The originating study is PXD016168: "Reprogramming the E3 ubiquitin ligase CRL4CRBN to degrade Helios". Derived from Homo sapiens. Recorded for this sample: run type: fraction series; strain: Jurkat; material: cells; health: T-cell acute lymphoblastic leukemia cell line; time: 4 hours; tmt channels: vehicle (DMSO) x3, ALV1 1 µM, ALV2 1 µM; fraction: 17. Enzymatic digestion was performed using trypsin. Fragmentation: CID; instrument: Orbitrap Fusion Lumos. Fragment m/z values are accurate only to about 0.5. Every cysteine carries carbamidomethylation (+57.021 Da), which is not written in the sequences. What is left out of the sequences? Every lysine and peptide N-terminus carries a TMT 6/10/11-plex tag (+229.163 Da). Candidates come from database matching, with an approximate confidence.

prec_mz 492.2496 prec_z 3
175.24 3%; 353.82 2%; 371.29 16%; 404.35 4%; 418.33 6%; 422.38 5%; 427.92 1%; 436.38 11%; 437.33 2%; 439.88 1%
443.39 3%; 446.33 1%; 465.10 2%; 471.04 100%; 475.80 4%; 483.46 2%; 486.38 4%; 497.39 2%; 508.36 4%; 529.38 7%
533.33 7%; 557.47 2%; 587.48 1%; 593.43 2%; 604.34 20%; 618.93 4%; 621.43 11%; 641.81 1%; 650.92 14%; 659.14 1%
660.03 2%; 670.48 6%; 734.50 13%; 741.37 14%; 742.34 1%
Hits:
- MM[Oxidation]LIHADQDR (moderate)
- M[Oxidation]MLIHADQDR (very weak)
The doubt is over which residue is modified.
Protein match: Coatomer subunit beta (COPB1, P53618) | Protein positions: 195-204 | Neutral mass: 1473.727 Da
Peak identities for the first candidate: y1 at 175.24 | y3 at 418.33 | y4 at 533.33 | y5 at 604.34 | y6 at 741.37 | y6++ at 371.29 | b2 at 508.36 | b3 at 621.43 | b4 at 734.50 | b5++ at 436.38 | b7++ at 529.38 | b9++ at 650.92 | precursor-H2O+++ at 486.38 | y6 M+1 at 742.34